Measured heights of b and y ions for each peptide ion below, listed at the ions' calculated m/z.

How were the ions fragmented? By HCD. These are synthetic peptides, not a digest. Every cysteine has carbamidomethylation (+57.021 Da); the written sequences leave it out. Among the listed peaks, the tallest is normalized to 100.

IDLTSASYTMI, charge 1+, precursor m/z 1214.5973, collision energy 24
[601.319,33] = b(6)+
[614.285,16] = y(5)+
[688.351,15] = b(7)+
[772.355,12] = y(7)+
[851.415,56] = b(8)+
[952.462,100] = b(9)+
[1083.503,74] = b(10)+

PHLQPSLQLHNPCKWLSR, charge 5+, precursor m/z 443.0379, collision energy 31
[175.119,10] = y(1)+
[235.119,100] = b(2)+
[238.634,9] = b(4)++
[262.151,12] = y(2)+
[281.161,1] = y(4)++
[348.203,19] = b(3)+
[375.235,27] = y(3)+
[425.224,4] = y(6)++
[437.564,1] = y(10)+++
[473.750,20] = y(7)++
[476.262,15] = b(4)+
[517.945,2] = y(12)+++
[530.771,11] = y(8)++
[546.956,3] = y(13)+++
[561.314,42] = y(4)+
[579.307,5] = y(14)+++
[599.301,15] = y(9)++
[655.843,13] = y(10)++
[689.409,13] = y(5)+
[719.872,7] = y(11)++
[773.430,1] = b(7)+
[776.414,5] = y(12)++
[819.930,12] = y(13)++
[849.440,6] = y(6)+
[946.493,33] = y(7)+
[1060.536,13] = y(8)+
[1197.595,4] = y(9)+

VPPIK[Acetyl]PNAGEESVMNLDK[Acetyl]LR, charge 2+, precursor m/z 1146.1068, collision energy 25
[175.119,4] = y(1)+
[197.128,18] = b(2)+
[294.181,7] = b(3)+
[407.265,9] = b(4)+
[458.309,14] = y(3)+
[573.336,4] = y(4)+
[577.371,100] = b(5)+
[800.462,5] = y(6)+
[857.925,6] = y(15)++
[859.504,8] = b(8)+
[931.503,6] = y(7)+
[942.978,12] = y(16)++
[1045.568,2] = b(10)+
[1048.046,30] = y(18)++
[1096.573,79] = y(19)++
[1117.603,5] = y(9)+
[1174.610,2] = b(11)+
[1246.646,4] = y(10)+
[1360.711,2] = b(13)+
[1432.710,10] = y(12)+
[1503.747,4] = y(13)+
[1714.843,59] = y(15)+
[1884.948,4] = y(16)+